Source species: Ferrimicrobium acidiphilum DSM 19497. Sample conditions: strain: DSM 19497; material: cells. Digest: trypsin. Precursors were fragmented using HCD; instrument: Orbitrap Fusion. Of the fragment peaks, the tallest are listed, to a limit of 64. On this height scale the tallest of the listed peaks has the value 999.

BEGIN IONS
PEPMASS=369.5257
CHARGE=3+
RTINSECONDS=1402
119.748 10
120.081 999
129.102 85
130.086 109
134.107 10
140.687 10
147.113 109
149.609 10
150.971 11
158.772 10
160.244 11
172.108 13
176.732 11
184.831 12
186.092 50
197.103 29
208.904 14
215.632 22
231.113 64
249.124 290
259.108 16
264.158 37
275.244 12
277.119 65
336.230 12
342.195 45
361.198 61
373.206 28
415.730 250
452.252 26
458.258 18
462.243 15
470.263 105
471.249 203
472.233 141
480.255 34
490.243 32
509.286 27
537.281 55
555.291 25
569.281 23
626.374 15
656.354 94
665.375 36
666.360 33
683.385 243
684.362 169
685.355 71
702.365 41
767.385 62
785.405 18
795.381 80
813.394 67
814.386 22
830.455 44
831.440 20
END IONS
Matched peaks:
mz,ion
147.113,y1
373.206,y3
470.263,y4
626.374,y5
683.385,y6
342.195,y6 2+
830.455,y7
415.730,y7 2+
480.255,y8 2+
277.119,b2
129.102,y1-H2O
130.086,y1-NH3
452.252,y4-H2O
665.375,y6-H2O
666.360,y6-NH3
471.249,y8-H2O 2+
259.108,b2-H2O
813.394,b7-H2O
814.386,b7-NH3
249.124,a2
361.198,int FGR
490.243,int EFGR
120.081,F immonium
Likeliest peptide: FEFGRPPEK, 99%
Mods: none; Precursor error: -0.3 ppm; Bonds covered: 7 of 8; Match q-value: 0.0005; Order not shown by the fragments: P7-E8